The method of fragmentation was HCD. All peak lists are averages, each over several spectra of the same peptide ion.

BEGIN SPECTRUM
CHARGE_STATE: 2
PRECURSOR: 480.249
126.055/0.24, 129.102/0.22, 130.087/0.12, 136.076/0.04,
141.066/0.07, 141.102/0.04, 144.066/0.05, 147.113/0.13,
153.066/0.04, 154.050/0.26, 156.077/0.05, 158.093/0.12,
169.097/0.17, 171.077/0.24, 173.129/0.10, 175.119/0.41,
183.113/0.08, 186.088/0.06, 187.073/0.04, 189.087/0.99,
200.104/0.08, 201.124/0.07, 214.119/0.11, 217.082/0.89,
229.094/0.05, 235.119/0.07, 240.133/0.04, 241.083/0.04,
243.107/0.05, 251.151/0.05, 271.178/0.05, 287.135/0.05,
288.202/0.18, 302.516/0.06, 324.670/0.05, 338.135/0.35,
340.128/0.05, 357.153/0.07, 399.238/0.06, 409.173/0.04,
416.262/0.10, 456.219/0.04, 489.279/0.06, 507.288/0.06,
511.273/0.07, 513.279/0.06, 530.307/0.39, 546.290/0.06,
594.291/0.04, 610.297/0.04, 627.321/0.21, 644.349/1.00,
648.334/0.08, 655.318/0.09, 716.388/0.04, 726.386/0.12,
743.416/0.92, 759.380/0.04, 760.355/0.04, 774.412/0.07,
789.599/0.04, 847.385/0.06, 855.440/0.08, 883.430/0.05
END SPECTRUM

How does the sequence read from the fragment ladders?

Precursor record: m/z 480.249 | charge 2+ | neutral mass 958.483 Da.

The y-ion series, read from the C-terminus, with a start of 19.018 (water plus a proton):
y1 175.119: +156.101 = R
y2 288.202: +113.083 = L/I
y3 416.262: +128.060 = Q
y4 530.307: +114.045 = N
y5 644.349: +114.042 = N
y6 743.416: +99.067 = V
Gap between the last y ion and the whole peptide (MH+): 216.07 = a gap that may be C + L/I, or D + T, or E + S (this step gives no order)

From these steps alone: {216.07}VNNQLR. L is written for L/I.

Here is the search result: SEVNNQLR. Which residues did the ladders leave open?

SE weighs 216.075, for the gap of 216.07.
Whole peptide: calculated 958.483 Da, measured 958.483.

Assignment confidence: 0.99
Peak assignments: 158.09 [y1-NH3] | 175.12 [y1] | 189.09 [a2] | 214.12 [internal VN] | 217.08 [b2] | 229.09 [internal NN] | 243.11 [internal NQ] | 271.18 [y2-NH3] | 288.20 [y2] | 357.15 [internal NNQ] | 399.24 [y3-NH3] | 416.26 [y3] | 456.22 [internal VNNQ] | 513.28 [y4-NH3] | 530.31 [y4] | 627.32 [y5-NH3] | 644.35 [y5] | 726.39 [y6-NH3] | 743.42 [y6] | 855.44 [y7-NH3]